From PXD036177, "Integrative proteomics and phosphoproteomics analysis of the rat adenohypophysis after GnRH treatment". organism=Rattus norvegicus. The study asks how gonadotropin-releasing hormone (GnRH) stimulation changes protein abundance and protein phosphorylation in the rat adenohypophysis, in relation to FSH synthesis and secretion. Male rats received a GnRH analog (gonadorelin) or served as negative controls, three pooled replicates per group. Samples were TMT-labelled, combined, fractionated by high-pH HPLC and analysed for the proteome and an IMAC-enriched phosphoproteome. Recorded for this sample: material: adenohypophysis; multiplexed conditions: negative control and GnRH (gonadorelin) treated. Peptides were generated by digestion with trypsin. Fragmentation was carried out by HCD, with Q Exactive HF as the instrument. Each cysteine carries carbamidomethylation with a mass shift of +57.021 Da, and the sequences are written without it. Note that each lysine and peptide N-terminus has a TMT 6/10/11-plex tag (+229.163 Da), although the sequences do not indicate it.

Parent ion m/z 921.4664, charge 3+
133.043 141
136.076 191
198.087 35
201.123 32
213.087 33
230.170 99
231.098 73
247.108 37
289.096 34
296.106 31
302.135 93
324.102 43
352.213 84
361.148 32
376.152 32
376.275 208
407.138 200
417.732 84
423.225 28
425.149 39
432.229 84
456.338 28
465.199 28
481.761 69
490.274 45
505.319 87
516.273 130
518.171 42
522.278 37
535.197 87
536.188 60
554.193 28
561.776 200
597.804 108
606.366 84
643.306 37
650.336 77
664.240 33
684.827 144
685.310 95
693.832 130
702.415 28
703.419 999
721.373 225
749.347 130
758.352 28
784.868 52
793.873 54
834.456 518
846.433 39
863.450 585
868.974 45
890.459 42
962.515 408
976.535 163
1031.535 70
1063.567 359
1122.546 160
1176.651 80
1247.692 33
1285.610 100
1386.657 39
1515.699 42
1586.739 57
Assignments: 133.043: imm C(cam), 136.076: imm Y, 201.123: internal-IS, 213.087: internal-TE-H2O, 230.170: whole tag, 231.098: internal-TE, 289.096: internal-QC, 296.106: internal-CY-CO, 302.135: internal-TEA, 324.102: internal-CY, 352.213: y4²⁺, 376.275: y1, 407.138: internal-CYT-H2O, 423.225: y5-H2O²⁺, 425.149: internal-CYT, 432.229: y5²⁺, 465.199: internal-YTEA, 505.319: y2, 522.278: b2, 554.193: internal-CYTE, 606.366: y3, 650.336: b3, 703.419: y4, 721.373: b4, 834.456: b5, 863.450: y5, 962.515: b6, 976.535: y6, 1063.567: y7, 1122.546: b7, 1176.651: y8, 1247.692: y9, 1285.610: b8, 1386.657: b9, 1515.699: b10, 1586.739: b11
Sequences that fit:
1. YEQAIQCYTEAISLCPTEK 0.99
PTMs: only the fixed ones
Formula: C115[13C]8H194N26[15N]2O39S2
Calculated monoisotopic mass: 2761.3708 Da
Precursor error: +2.4 ppm
Intensity explained: 74%
Precursor neutral mass: 2761.377 Da